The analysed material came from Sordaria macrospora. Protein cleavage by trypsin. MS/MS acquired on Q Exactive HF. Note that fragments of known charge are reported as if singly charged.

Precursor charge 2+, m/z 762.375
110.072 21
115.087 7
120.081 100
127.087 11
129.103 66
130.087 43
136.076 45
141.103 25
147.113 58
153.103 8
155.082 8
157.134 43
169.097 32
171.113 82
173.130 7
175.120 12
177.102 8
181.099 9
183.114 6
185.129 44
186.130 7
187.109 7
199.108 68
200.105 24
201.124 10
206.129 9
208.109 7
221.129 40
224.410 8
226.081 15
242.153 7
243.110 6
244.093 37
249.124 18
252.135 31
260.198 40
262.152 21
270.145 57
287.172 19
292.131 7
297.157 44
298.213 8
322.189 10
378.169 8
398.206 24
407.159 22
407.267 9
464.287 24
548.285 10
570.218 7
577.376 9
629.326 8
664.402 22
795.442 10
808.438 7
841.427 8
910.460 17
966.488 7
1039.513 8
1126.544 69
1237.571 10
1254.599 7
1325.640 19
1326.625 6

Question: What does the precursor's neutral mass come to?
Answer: Multiplying (m/z − 1.00728) by 2 gives a neutral mass of 1522.735 Da.

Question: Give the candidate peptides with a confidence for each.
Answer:
1) TPAQSEDMSLGFLK (confidence 99%)

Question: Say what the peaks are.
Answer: 147.113 (y1+), 260.198 (y2+), 407.267 (y3+), 464.287 (y4+), 577.376 (y5+), 664.402 (y6+), 795.442 (y7+), 910.460 (y8+), 1039.513 (y9+), 1126.544 (y10+), 1254.599 (y11+), 1325.640 (y12+), 199.108 (b2+), 270.145 (b3+), 398.206 (b4+), 129.103 (y1-H2O+), 130.087 (y1-NH3+), 1237.571 (y11-NH3+), 181.099 (b2-H2O+), 252.135 (b3-H2O+), 171.113 (a2+), 242.153 (a3+), 141.103 (int. PA-CO), 169.097 (int. PA), 173.130 (int. SL-CO), 183.114 (int. SL-H2O), 200.105 (int. AQ), 201.124 (int. SL), 297.157 (int. PAQ), 120.081 (Imm-F)

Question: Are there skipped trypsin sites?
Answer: No missed sites.

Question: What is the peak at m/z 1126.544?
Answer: You are looking at y10+ at m/z 1126.544, which corresponds to the last 10 residues (SEDMSLGFLK), charge 1+.

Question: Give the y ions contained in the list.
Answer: y1, y2, y3, y4, y5, y6, y7, y8, y9, y10, y11 and y12.

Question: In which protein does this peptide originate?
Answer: DNA/RNA-binding domain-containing protein (SMACR_01298, A0A8S9A095), residues 239 to 252.